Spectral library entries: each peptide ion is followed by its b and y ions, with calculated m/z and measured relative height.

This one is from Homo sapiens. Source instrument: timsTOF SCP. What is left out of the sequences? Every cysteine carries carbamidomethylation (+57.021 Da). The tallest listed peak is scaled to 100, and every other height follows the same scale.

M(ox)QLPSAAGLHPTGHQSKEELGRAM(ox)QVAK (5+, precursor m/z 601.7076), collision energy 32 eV
  688.372 <100> y12++
  276.101 <55> b2
  1060.537 <55> y19++
  624.324 <55> y11++
  731.888 <52> y13++
  559.803 <49> y10++
  389.185 <47> b3
  992.007 <44> y18++
  573.270 <34> b5
  892.957 <34> y16++
  772.366 <11> b8
  1118.599 <5> y10

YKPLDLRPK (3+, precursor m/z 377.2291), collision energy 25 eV
  628.378 <100> y5
  513.351 <82> y4
  741.462 <56> y6
  419.761 <54> y7++
  292.166 <24> b2
  483.808 <22> y8++
  371.235 <22> y6++
  244.166 <21> y2
  257.179 <19> y4++
  314.692 <18> y5++
  400.267 <15> y3
  838.515 <15> y7
  617.329 <13> b5
  730.413 <10> b6

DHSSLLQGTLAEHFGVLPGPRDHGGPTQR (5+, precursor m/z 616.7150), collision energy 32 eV
  637.821 <100> y12++
  845.942 <68> y16++
  404.225 <58> y3
  772.408 <57> y15++
  560.784 <56> y10++
  427.157 <55> b4
  558.299 <43> y5
  540.241 <37> b5
  752.380 <32> y7
  327.166 <30> b6++
  653.325 <17> b6
  838.405 <16> b8

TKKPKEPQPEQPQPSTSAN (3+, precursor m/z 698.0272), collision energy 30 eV
  758.910 <100> b13++
  901.476 <89> b16++
  204.098 <82> y2
  479.210 <74> y5
  576.262 <74> y6
  469.277 <61> b8++
  646.354 <60> b11++
  944.992 <53> b17++
  980.510 <52> b18++
  801.374 <38> y8